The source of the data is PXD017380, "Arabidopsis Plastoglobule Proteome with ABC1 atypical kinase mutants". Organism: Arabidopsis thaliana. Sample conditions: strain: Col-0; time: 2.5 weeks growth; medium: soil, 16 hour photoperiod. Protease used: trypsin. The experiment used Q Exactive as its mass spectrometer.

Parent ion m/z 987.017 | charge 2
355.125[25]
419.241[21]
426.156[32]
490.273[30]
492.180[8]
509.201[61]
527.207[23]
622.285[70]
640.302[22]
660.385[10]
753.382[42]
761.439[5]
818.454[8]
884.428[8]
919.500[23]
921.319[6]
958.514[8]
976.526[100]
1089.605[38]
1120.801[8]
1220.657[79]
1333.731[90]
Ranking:
1. (fo)-DPNATIIMLGTGTGIAPFR: probable, 90%
Calculated mass: 1972.0088 Da | Neutral mass: 1972.019 Da
Ion assignments: 419.241 (y_3); 490.273 (y_4); 660.385 (y_6); 761.439 (y_7); 818.454 (y_8); 919.500 (y_9); 976.526 (y_10); 1089.605 (y_11); 1220.657 (y_12); 1333.731 (y_13); 355.125 (b_3); 426.156 (b_4); 527.207 (b_5); 640.302 (b_6); 753.382 (b_7); 884.428 (b_8); 958.514 (y_10-H2O); 509.201 (b_5-H2O); 622.285 (b_6-H2O)